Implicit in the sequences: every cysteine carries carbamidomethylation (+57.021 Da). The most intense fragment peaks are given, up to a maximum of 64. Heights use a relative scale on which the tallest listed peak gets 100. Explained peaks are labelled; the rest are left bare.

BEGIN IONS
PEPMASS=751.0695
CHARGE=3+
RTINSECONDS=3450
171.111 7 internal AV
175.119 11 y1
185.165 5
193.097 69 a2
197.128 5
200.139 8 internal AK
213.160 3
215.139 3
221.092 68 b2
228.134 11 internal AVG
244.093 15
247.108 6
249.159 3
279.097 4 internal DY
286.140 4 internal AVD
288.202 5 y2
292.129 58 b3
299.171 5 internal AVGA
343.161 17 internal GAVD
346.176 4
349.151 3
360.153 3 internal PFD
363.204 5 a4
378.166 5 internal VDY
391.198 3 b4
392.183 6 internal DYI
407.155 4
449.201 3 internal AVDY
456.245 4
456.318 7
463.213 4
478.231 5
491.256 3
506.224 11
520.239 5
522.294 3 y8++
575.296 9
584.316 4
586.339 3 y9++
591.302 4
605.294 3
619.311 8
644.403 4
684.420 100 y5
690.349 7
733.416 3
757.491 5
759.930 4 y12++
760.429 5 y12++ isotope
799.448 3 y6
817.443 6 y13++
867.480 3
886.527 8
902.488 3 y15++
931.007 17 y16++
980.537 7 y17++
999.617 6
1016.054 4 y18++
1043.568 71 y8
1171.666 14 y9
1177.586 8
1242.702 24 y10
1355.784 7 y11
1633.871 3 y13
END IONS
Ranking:
- GYAVGAVDYIAKPFDPWLLR [high, 99%]
Modified residues: none
Chemical formula: C109H159N25O27
Precursor mass error: +1.3 ppm
Share of listed intensity explained: 77%
From protein: Two-component regulator (FRAAL6413, Q0RBZ4)
Residues the ladder does not order: G1-Y2, A6-V7, P13-F14, P16-L18

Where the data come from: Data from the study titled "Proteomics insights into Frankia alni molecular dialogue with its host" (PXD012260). Source species: Frankia alni ACN14a. Sample conditions: strain: ACN14a. The peptides result from digestion with trypsin. Note that the instrument was Q Exactive.